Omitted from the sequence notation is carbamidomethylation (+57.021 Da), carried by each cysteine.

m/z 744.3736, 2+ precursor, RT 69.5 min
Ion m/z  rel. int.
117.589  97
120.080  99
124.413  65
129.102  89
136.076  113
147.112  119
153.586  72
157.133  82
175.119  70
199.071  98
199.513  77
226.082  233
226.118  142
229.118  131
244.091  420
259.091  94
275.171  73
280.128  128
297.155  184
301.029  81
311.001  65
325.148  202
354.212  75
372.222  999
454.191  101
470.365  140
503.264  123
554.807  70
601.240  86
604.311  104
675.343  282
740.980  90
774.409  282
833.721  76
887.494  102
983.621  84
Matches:
1. ENVEELVATMPGAK: 0.99
Mods: none
Theoretical neutral mass: 1486.7337 Da
Mass error: -0.7 ppm
Backbone bonds with an ion: 9 of 13
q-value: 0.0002
Protein's organism: Nitrospira moscoviensis
Stretches of unproven order: E1-N2, V3-E5, G12-A13
Marked peaks: 129.102 is y1-H2O, 147.112 is y1, 226.082 is b2-H2O, 226.118 is internal-PGA, 229.118 is internal-VE, 244.091 is b2, 259.091 is internal-EE, 275.171 is y3, 325.148 is b3-H2O, 354.212 is y4-H2O, 372.222 is y4, 454.191 is b4-H2O, 503.264 is y5, 601.240 is b5, 604.311 is y6, 675.343 is y7, 774.409 is y8, 887.494 is y9

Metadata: Organism(s): Nitrospira moscoviensis. The protease here was trypsin. Instrument used: Q Exactive.